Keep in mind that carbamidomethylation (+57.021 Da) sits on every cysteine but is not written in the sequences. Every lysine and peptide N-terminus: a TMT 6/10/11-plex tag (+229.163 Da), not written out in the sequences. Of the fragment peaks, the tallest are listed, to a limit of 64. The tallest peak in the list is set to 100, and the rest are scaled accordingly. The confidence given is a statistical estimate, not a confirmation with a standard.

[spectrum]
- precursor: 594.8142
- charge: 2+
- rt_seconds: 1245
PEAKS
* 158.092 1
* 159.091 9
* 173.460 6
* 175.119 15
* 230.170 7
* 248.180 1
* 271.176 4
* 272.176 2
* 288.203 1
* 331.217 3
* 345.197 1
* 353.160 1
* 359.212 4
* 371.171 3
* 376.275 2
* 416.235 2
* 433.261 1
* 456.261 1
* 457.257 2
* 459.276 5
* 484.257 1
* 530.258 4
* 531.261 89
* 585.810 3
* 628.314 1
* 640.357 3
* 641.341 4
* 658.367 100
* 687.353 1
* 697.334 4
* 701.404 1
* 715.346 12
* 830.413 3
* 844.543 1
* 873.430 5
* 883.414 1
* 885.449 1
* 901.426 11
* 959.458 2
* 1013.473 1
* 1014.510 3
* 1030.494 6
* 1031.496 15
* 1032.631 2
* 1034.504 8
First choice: EGDPSWIR
Confidence: 99%
Other possibilities: none close
PTMs: only the fixed ones
Calculated monoisotopic mass: 1187.6138 Da
Explained intensity: 83%
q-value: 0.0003
Taxon: Homo sapiens
Precursor neutral mass: 1187.614 Da
Annotation: 158.092 y(1)-NH3, 159.091 immonium W, 175.119 y(1), 230.170 intact tag, 271.176 y(2)-NH3, 288.203 y(2), 331.217 a(1), 353.160 PSW-H2O internal, 359.212 b(1), 371.171 PSW internal, 416.235 b(2), 457.257 y(3)-NH3, 484.257 PSWI internal, 531.261 b(3), 585.810 p-H2O^2, 628.314 b(4), 640.357 y(5)-H2O, 641.341 y(5)-NH3, 658.367 y(5), 687.353 a(5), 697.334 b(5)-H2O, 715.346 b(5), 830.413 y(7), 873.430 a(6), 883.414 b(6)-H2O, 901.426 b(6), 1014.510 b(7)

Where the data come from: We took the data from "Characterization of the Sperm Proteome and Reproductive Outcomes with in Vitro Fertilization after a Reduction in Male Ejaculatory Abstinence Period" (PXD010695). Organism: Homo sapiens. Conditions of this sample: material: sperm from semen; clinical group: normal. The proteins underwent trypsin digestion. MS instrument: Orbitrap Fusion | fragmentation: HCD.